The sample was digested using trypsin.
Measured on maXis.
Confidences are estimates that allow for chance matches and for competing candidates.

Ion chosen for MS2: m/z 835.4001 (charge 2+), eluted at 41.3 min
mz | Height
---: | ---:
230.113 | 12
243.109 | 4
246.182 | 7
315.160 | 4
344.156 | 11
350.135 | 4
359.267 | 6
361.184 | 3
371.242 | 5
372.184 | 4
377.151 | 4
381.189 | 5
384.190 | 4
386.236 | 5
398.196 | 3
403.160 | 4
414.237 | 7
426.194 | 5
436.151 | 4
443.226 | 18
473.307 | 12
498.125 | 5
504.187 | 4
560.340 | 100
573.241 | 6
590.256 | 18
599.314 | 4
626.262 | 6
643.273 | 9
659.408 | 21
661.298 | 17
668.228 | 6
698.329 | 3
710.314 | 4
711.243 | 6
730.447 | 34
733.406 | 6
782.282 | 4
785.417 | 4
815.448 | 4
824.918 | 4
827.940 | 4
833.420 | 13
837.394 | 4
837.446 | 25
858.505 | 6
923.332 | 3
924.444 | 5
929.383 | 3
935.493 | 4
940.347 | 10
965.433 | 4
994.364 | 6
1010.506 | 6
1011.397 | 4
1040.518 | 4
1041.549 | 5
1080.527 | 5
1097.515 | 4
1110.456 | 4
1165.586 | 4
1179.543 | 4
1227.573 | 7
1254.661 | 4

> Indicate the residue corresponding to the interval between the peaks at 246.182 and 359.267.
The gap equals 113.085 and corresponds to leucine or isoleucine (L/I), which has a residue mass of 113.084.

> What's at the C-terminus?
Lysine [K].

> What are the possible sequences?
TQNVM[+15.9949]AC[+47.9847]QAVSNIVK (90%)

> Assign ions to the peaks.
230.113 (b2) | 243.109 (internal QN) | 246.182 (y2) | 344.156 (b3) | 359.267 (y3) | 414.237 (internal VSNI) | 426.194 (b4-NH3) | 443.226 (b4) | 473.307 (y4) | 560.340 (y5) | 573.241 (b5-NH3) | 590.256 (b5) | 659.408 (y6) | 661.298 (b6) | 730.447 (y7) | 858.505 (y8) | 923.332 (b8-NH3) | 940.347 (b8) | 994.364 (b9-NH3) | 1011.397 (b9) | 1080.527 (y10) | 1110.456 (b10) | 1227.573 (y11)